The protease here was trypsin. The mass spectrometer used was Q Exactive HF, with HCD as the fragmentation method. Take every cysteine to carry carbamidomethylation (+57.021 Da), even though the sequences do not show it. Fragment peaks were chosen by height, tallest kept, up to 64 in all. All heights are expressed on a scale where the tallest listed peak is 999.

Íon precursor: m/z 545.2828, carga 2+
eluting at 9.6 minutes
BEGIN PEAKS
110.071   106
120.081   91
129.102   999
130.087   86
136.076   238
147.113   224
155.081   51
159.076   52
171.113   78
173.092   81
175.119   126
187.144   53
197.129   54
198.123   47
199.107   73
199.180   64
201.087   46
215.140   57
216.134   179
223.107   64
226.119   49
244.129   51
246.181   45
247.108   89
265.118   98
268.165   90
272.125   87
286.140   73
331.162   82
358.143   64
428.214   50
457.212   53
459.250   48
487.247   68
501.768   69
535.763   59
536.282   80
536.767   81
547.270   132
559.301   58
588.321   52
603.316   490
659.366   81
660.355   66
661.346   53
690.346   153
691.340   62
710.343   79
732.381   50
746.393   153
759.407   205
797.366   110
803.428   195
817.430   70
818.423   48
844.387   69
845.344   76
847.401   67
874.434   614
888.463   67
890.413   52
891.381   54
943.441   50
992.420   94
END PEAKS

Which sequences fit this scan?
1) SKDGVPEMVK, 99%

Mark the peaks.
147.113 (y1), 246.181 (y2), 603.316 (y5), 759.407 (y7), 874.434 (y8), 501.768 (y9 2+), 216.134 (b2), 331.162 (b3), 487.247 (b5), 244.129 (b5 2+), 844.387 (b8), 129.102 (y1-H2O), 130.087 (y1-NH3), 198.123 (b2-H2O), 199.107 (b2-NH3), 536.282 (p-H2O 2+), 536.767 (p-NH3 2+), 358.143 (internal-PEM), 457.212 (internal-VPEM)
Looks chimeric with: EAAASAYLHR (2+, m/z 544.78): 175.119 (y1), 201.087 (b2), 272.125 (b3), 588.321 (y4), 659.366 (y5), 746.393 (y6), 817.430 (y7), 888.463 (y8)